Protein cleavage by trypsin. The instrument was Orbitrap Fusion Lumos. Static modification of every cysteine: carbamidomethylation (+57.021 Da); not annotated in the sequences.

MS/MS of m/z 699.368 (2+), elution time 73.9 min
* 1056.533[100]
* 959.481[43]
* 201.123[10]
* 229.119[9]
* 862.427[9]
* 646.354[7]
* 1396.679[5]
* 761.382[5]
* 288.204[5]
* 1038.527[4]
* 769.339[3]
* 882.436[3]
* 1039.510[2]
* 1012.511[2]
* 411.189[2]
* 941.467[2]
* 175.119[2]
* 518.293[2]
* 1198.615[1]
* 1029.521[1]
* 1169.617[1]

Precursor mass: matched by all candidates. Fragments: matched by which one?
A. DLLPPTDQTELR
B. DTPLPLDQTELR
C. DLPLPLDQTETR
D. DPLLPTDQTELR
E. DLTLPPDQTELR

Answer: A
A count of matched b and y ions gives 10 for A, 5 for B, 5 for C, 7 for D and 7 for E.

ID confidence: almost certain
What each peak is: [(1056.533, "y9"), (959.481, "y8"), (201.123, "a2"), (229.119, "b2"), (862.427, "y7"), (646.354, "y5"), (761.382, "y6"), (288.204, "y2"), (1038.527, "y9-18"), (1039.510, "y9-17"), (411.189, "int PPTD"), (941.467, "y8-18"), (175.119, "y1"), (518.293, "y4"), (1169.617, "y10")]